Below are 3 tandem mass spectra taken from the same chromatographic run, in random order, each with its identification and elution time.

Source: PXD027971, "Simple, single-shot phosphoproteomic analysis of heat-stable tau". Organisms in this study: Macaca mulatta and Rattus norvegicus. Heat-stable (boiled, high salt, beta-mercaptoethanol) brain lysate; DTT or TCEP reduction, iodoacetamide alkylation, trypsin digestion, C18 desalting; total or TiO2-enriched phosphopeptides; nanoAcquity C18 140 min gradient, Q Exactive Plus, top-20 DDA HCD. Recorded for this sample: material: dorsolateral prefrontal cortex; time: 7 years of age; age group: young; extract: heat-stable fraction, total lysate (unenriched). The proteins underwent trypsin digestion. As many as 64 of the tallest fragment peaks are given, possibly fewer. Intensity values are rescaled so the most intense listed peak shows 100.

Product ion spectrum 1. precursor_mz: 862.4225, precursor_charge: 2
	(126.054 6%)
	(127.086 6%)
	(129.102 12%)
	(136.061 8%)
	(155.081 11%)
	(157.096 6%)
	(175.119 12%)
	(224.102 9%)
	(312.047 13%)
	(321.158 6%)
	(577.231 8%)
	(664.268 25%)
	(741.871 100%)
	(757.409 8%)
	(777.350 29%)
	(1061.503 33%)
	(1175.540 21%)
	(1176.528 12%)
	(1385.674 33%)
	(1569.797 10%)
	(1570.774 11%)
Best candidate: GPSPPLNGNILSCSPDR
Estimated confidence: 0.99
Explained peaks:
- y14(2+), 741.871
- y13, 1385.674
- y10, 1061.503
- y7, 777.350
- y6, 664.268
- y11, 1175.540
- y1, 175.119
- b2, 155.081
- b3-18, 224.102
- y5, 577.231
- b4-18, 321.158
- a2, 127.086
tR = 105.0 min

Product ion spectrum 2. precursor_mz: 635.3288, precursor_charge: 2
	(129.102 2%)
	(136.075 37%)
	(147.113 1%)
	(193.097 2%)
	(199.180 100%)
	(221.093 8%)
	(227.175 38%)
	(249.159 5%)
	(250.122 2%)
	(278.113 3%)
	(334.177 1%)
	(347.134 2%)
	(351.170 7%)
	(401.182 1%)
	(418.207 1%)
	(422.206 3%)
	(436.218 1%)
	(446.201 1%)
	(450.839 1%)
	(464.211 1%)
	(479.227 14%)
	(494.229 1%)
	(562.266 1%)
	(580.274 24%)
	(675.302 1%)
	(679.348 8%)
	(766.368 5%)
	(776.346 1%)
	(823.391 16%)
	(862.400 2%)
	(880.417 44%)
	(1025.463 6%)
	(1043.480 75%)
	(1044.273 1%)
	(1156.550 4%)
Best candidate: IIYGGSVTGATCK
Estimated confidence: 0.99
Explained peaks:
- a2, 199.180
- y11, 1043.480
- y10, 880.417
- b2, 227.175
- imm. Y, 136.075
- y6, 580.274
- y9, 823.391
- y5, 479.227
- y7, 679.348
- int. YG, 221.093
- y3, 351.170
- y11-18, 1025.463
- y8, 766.368
- int. YGG, 278.113
- y4, 422.206
- y10-18, 862.400
- int. YG-28, 193.097
- y1-18, 129.102
- y2, 250.122
- y6-18, 562.266
- int. IYG, 334.177
- y1, 147.113
tR = 63.0 min

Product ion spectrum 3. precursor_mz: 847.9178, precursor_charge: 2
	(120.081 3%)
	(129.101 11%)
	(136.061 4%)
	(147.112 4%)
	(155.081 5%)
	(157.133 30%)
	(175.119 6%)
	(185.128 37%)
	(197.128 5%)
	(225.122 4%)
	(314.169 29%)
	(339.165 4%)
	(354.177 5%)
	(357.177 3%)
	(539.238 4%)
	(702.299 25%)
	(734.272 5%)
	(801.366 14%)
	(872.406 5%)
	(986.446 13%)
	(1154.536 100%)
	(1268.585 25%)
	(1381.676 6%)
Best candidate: AIELNPANAVYFCNR
Estimated confidence: 0.99
Explained peaks:
- y10, 1154.536
- b2, 185.128
- a2, 157.133
- b3, 314.169
- y5, 702.299
- y11, 1268.585
- y6, 801.366
- y8, 986.446
- y1, 175.119
- y12, 1381.676
- int. PANA, 354.177
- y7, 872.406
- y4, 539.238
- int. ELN-18, 339.165
- int. ELN, 357.177
- imm. F, 120.081
tR = 129.5 min